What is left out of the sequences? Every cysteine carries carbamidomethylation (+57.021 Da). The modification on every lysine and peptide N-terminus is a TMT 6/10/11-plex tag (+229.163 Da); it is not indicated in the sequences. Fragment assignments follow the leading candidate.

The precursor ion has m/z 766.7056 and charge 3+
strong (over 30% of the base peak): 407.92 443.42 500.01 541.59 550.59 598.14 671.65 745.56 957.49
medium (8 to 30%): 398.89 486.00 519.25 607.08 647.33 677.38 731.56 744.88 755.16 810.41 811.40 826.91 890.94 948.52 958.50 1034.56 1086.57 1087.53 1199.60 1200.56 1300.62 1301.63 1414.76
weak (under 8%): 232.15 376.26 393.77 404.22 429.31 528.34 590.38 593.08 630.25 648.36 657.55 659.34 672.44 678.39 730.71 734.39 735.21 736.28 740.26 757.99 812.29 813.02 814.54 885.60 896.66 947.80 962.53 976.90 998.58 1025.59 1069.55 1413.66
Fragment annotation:
- 232.15: y2
- 398.89: b5-H2O^2+
- 404.22: y4
- 407.92: b5^2+
- 443.42: b6^2+
- 500.01: b7^2+
- 519.25: y5
- 541.59: y14^3+
- 550.59: b8^2+
- 590.38: b3
- 598.14: b9-H2O^2+
- 607.08: b9^2+
- 630.25: y6-NH3
- 647.33: y6
- 648.36: y6 isotope
- 659.34: b4-H2O
- 671.65: b10^2+
- 677.38: b4
- 678.39: b4 isotope
- 744.88: b11^2+
- 810.41: y7
- 814.54: b5
- 826.91: b12^2+
- 885.60: b6
- 890.94: b13^2+
- 957.49: y8
- 958.50: y8 isotope
- 998.58: b7
- 1069.55: y9-NH3
- 1086.57: y9
- 1199.60: y10
- 1300.62: y11
- 1413.66: y12
Top hit: CSLSHAITLEFYQDGN(deam)GR (high)
Mods: deamidation on N16; Molecular formula: C96[13C]4H153N26[15N]O33S; Matched intensity: 69%; Bonds covered: 13 of 17; Measured neutral mass: 2297.095 Da; Order not shown by the fragments: C1-L3, G15-N16, G17-R18

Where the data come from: The sample was sourced from Homo sapiens. Conditions of this sample: run type: fraction series; strain: Jurkat; material: cells; health: T-cell acute lymphoblastic leukemia cell line; time: 4 hours; tmt channels: vehicle (DMSO) x3, ALV1 1 µM, ALV2 1 µM; fraction: 10. Proteins were cut into peptides with trypsin. The measurements used Orbitrap Fusion Lumos as the mass spectrometer and CID for fragmentation. Fragment m/z values are accurate only to about 0.5.